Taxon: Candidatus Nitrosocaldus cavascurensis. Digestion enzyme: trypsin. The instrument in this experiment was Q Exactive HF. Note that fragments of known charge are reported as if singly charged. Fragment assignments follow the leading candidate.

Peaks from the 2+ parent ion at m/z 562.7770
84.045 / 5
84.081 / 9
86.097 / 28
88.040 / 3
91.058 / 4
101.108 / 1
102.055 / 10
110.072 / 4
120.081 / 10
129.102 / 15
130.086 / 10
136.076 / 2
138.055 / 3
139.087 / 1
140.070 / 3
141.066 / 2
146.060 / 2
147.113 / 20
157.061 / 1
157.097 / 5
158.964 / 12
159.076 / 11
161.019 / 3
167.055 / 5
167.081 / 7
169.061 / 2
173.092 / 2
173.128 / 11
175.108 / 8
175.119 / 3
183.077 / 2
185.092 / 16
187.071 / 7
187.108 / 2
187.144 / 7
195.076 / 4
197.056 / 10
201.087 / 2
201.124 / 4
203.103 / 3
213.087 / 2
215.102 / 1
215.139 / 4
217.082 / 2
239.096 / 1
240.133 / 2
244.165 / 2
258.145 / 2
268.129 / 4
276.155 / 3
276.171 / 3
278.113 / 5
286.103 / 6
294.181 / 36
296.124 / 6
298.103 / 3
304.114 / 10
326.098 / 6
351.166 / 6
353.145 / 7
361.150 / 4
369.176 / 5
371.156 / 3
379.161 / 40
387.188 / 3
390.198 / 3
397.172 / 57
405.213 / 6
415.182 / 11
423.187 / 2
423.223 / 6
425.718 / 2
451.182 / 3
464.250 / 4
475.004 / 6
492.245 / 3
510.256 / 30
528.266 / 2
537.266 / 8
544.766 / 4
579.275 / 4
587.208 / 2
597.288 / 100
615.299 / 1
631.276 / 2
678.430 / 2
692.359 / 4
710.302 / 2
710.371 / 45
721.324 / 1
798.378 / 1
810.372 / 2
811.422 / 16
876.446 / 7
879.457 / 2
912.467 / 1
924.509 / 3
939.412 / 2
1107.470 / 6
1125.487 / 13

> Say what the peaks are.
| m/z | ion |
|---|---|
| 147.113 | y1 +K |
| 294.181 | y2 +F |
| 423.223 | y3 +E |
| 510.256 | y4 +S |
| 597.288 | y5 +S |
| 710.371 | y6 +L |
| 811.422 | y7 +T |
| 912.467 | y8 +T |
| 213.087 | b2 +[Gln->pyro-Glu]-QT |
| 415.182 | b4 +TT |
| 528.266 | b5 +L |
| 615.299 | b6 +S |
| 129.102 | y1-18 |
| 130.086 | y1-17 |
| 276.171 | y2-18 |
| 405.213 | y3-18 |
| 492.245 | y4-18 |
| 579.275 | y5-18 |
| 692.359 | y6-18 |
| 195.076 | b2-18 |
| 296.124 | b3-18 |
| 397.172 | b4-18 |
| 84.045 | a1 |
| 185.092 | a2 |
| 387.188 | a4 |
| 173.128 | int. LS-28 |
| 175.108 | int. TT-28 |
| 187.144 | int. TL-28 |
| 201.124 | int. LS |
| 203.103 | int. TT |
| 215.139 | int. TL |
| 217.082 | int. SE |
| 286.103 | int. SSE-18 |
| 304.114 | int. SSE |
| 451.182 | int. SSEF |
| 84.081 | imm. K-17 |
| 86.097 | imm. L/I |
| 101.108 | imm. K |
| 102.055 | imm. E |
| 120.081 | imm. F |

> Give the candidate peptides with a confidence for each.
[Gln->pyro-Glu]-QTTTLSSEFK (99%)

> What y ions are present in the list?
y1, y2, y3, y4, y5, y6, y7 and y8.

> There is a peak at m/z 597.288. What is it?
The peak at m/z 597.288 belongs to y5, i.e. the last 5 residues (SSEFK), charge 1+.

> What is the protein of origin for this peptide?
Late embryogenesis abundant protein LEA-2 subgroup domain-containing protein (NCAV_1764, A0A2K5ATF5), residues 105 to 114.

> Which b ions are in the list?
b2, b4, b5 and b6.